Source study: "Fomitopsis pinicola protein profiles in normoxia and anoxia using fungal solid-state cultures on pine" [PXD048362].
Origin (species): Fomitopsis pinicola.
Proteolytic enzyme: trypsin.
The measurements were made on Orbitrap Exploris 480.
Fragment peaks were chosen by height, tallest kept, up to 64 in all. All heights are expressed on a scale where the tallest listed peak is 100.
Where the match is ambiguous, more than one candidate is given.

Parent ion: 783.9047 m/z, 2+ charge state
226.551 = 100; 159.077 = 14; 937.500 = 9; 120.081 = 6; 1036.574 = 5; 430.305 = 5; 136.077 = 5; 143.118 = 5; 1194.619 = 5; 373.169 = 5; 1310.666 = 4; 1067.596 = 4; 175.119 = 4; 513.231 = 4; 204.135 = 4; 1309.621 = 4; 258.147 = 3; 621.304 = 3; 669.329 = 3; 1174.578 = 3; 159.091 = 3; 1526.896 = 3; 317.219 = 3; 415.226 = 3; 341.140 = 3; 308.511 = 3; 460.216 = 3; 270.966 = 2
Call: SAVDSAVSDFSALIGK, probability 99%
Formula: C68H111N17O25
Error: +0.7 ppm
Bond coverage: 8 of 15
Protein match: K Homology domain-containing protein (FOMPIDRAFT_1024915, S8FH79)
Residues: 456-471
Assignments:
226.551 = 100 unknown; 159.077 = 14 b2; 937.500 = 9 y9; 120.081 = 6 imm(F); 1036.574 = 5 y10; 430.305 = 5 y4; 136.077 = 5 unknown; 143.118 = 5 unknown; 1194.619 = 5 y12; 373.169 = 5 b4; 1310.666 = 4 unknown; 1067.596 = 4 unknown; 175.119 = 4 unknown; 513.231 = 4 b6-18; 204.135 = 4 y2; 1309.621 = 4 unknown; 258.147 = 3 b3; 621.304 = 3 unknown; 669.329 = 3 unknown; 1174.578 = 3 unknown; 159.091 = 3 unknown; 1526.896 = 3 unknown; 317.219 = 3 y3; 415.226 = 3 unknown; 341.140 = 3 unknown; 308.511 = 3 unknown; 460.216 = 3 unknown; 270.966 = 2 unknown